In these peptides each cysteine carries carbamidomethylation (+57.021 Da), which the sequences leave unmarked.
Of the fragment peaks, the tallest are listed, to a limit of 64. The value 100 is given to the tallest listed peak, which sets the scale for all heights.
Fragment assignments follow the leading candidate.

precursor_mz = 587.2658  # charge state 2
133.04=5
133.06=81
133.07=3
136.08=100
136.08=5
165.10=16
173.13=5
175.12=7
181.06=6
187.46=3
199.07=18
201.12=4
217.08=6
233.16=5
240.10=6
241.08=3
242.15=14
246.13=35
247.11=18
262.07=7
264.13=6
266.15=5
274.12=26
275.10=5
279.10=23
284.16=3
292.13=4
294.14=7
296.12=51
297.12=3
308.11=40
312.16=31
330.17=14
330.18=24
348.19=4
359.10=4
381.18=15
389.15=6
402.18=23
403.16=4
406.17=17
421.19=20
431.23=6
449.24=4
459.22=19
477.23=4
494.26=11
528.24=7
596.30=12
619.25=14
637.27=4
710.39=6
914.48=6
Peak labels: 133.06 (y1) | 296.12 (y2) | 217.08 (b2) | 330.17 (b3) | 477.23 (b4) | 637.27 (b5) | 279.10 (y2-NH3) | 406.17 (y3-H2O) | 199.07 (b2-H2O) | 312.16 (b3-H2O) | 459.22 (b4-H2O) | 619.25 (b5-H2O) | 449.24 (a4) | 173.13 (int. SI-CO) | 201.12 (int. SI) | 242.15 (int. IQ) | 246.13 (int. CI-CO) | 264.13 (int. QY-CO) | 274.12 (int. CI) | 292.13 (int. QY) | 308.11 (int. FC) | 330.18 (int. SIF-H2O) | 348.19 (int. SIF) | 402.18 (int. CIQ) | 421.19 (int. IFC) | 133.04 (imm. C(cam)) | 136.08 (imm. Y)
Match: ESIFCIQYN (confidence 99%)
Formula: C52H76N12O17S; Monoisotopic mass: 1172.5172 Da; Precursor error: -0.1 ppm; Cleavages seen: 6 of 8; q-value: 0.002; Precursor neutral mass: 1172.517 Da; Termini: one end was not made by the enzyme; Order not fixed by the main ion series: E1-S2, I6-Q7

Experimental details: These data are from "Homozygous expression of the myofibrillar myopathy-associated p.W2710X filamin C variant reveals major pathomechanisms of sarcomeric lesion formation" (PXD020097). The sample material stems from Mus musculus. Conditions of this sample: material: soleus muscle fiber sarcoplasm, laser-microdissected; extract: tryptic digest. Protein digestion was performed with trypsin. MS/MS acquired on Q Exactive.